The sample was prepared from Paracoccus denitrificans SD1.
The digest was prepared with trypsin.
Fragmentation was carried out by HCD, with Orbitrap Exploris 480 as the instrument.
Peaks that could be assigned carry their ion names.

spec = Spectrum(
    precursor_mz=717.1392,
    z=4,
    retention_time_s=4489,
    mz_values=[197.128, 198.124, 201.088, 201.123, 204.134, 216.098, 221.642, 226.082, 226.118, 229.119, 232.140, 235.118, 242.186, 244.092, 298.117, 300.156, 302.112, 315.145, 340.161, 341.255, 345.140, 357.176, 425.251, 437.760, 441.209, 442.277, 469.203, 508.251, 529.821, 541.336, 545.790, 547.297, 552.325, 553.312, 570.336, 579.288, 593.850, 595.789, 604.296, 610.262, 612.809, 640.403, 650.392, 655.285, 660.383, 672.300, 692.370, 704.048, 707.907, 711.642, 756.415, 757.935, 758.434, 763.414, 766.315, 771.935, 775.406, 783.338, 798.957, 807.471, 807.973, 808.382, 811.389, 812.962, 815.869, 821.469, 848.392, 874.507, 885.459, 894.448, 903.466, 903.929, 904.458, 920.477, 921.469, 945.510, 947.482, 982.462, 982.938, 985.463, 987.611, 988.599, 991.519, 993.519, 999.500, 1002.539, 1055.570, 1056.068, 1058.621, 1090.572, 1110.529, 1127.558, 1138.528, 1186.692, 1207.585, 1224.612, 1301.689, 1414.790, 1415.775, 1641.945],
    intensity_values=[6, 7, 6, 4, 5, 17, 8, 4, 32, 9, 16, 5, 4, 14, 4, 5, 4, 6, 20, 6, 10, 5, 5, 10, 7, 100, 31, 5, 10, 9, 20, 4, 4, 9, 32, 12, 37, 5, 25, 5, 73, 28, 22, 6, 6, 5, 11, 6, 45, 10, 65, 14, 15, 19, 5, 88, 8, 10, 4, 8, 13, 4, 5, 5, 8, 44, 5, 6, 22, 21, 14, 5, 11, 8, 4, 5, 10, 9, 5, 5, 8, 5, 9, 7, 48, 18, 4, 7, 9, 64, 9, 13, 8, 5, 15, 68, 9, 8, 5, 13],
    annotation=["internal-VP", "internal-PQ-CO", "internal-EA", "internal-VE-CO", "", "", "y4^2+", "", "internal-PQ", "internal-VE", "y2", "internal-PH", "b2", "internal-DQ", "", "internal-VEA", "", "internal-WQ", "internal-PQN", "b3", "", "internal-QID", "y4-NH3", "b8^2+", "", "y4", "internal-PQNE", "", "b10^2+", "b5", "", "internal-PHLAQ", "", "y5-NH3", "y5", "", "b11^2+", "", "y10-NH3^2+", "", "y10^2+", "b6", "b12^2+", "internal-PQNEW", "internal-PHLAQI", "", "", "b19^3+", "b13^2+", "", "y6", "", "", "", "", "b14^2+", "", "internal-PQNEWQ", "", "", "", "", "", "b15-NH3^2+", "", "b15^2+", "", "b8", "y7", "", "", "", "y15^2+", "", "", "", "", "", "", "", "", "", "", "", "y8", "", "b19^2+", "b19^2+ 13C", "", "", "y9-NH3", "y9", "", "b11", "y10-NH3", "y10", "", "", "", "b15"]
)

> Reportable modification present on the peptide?
No, nothing to report.

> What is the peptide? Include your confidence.
KLVEAVPHLAQIDQVPQNEWQPLGR
Probability: 99%
Probably mixed in: SGAEPVMALAADRF, 2+, precursor 717.86. Ions: 216.098 b3; 345.140 b4; 508.251 y4; 579.288 y5; 672.300 b7; 692.370 y6; 763.414 y7; 894.448 y8; 993.519 y9; 1090.572 y10